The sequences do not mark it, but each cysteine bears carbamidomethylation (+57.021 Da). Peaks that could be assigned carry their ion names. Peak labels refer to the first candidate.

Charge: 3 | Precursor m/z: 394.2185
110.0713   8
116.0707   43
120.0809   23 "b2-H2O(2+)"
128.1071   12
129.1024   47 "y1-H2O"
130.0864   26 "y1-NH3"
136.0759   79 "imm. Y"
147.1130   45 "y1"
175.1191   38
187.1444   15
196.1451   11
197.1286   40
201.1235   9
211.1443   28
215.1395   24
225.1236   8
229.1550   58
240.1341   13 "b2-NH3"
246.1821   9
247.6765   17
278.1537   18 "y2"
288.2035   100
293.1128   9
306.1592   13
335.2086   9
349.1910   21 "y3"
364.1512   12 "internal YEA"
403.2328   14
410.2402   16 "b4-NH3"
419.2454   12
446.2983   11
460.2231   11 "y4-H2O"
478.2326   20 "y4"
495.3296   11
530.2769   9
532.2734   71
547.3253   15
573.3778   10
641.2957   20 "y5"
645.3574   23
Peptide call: QKLGIYEAMK (very high)
Mods: none | Monoisotopic mass: 1179.6322 Da | Error: +1.3 ppm | Bond coverage: 5 of 9 | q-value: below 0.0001 | Residues whose order the peaks leave open: Q1-I5

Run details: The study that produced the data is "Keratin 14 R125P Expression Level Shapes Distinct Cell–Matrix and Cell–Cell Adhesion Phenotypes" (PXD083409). Sample species: Homo sapiens. Sample details: material: integrin adhesion complexes from keratinocytes; time: 72 h culture; extract: DTBP-crosslinked integrin adhesion complex isolation, in-gel trypsin digestion. The proteins underwent trypsin digestion. Run on Q Exactive HF.